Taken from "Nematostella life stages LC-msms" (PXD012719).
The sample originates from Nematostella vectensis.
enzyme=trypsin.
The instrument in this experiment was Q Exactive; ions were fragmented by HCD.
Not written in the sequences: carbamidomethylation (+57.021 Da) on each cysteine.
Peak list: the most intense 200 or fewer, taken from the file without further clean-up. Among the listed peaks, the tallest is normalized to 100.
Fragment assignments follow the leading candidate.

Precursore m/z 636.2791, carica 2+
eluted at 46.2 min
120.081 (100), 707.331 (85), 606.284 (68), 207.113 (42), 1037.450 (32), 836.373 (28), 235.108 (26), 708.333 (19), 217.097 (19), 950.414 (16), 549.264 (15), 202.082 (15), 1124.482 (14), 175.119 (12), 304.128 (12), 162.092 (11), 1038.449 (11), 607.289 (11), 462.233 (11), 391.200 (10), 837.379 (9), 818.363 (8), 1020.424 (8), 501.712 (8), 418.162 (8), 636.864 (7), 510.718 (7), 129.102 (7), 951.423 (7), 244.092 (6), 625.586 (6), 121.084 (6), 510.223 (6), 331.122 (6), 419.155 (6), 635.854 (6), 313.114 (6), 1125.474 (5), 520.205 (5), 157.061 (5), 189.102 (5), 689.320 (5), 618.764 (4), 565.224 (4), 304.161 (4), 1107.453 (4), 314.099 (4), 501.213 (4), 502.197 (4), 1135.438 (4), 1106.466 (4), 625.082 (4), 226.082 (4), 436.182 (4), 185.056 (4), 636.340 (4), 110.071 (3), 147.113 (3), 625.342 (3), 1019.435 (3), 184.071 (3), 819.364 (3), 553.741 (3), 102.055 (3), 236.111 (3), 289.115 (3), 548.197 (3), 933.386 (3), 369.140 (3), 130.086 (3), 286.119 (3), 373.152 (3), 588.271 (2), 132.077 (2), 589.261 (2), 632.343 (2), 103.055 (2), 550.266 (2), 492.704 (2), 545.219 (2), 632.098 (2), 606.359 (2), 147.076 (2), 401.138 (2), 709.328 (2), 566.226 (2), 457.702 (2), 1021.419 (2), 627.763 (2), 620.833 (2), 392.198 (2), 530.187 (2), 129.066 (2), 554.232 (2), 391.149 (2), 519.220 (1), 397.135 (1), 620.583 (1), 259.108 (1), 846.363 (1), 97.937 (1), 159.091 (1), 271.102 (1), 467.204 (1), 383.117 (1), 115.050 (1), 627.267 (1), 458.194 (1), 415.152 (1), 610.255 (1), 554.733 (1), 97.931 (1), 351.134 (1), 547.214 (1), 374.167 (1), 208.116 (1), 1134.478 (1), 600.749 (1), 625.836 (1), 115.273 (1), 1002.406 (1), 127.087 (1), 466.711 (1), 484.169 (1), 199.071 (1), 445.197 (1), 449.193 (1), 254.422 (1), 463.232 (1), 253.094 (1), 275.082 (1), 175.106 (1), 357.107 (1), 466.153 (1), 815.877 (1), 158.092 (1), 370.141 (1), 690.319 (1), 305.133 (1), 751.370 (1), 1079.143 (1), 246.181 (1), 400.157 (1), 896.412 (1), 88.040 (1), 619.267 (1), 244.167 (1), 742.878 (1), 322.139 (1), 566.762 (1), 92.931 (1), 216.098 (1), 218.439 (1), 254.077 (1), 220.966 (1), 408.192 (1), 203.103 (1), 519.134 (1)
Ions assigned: imm. F 120.081; y7 707.331; y6 606.284; a2 207.113; y10 1037.450; y8 836.373; b2 235.108; y7 iso1 708.333; b2-H2O 217.097; y9 950.414; y5 549.264; int(SN) 202.082; y11 1124.482; y1 175.119; b3-H2O 304.128; y10 iso1 1038.449; y6 iso1 607.289; y4 462.233; y8 iso1 837.379; y8-H2O 818.363; y10-NH3 1020.424; y10-NH3^2+ 510.718; y9 iso1 951.423; int(NE) 244.092; imm. F iso1 121.084; y10-H2O^2+ 510.223; int(SNE) 331.122; b4-NH3 419.155; int(SNE-H2O) 313.114; y7-H2O 689.320; b5 565.224; y2 304.161; y11-NH3 1107.453; y11-H2O 1106.466; int(NE-H2O) 226.082; b4 436.182; y10-H2O 1019.435; int(SN-H2O) 184.071; y8-H2O iso1 819.364; y11-H2O^2+ 553.741; imm. E 102.055; b2 iso1 236.111; int(SSN) 289.115; b5-NH3 548.197; y9-NH3 933.386; y6-H2O 588.271; y6-NH3 589.261; y5 iso1 550.266; b5 iso1 566.226; y10-NH3 iso1 1021.419; precursor-NH3^2+ 627.763; y11-NH3^2+ 554.232; int(SSN-H2O) 271.102; precursor-H2O^2+ 627.267; y11-NH3^2+ iso1 554.733; b5-H2O 547.214; y3-NH3 374.167; a2 iso1 208.116; y9-H2O^2+ 466.711; y4 iso1 463.232; y1-NH3 158.092; y7-H2O iso1 690.319; b3-H2O iso1 305.133; b3 322.139; int(GSA) 216.098
ID: FSSNETGSASER
P(correct): 0.99
Molecular formula: C50H78N16O23
Calculated monoisotopic mass: 1270.5426 Da
Error: +0.8 ppm
Share of listed intensity explained: 76%
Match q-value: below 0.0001
Protein match: Death domain-containing protein (NEMVEDRAFT_v1g237924, A7RFT1)
Neutral mass: 1270.544 Da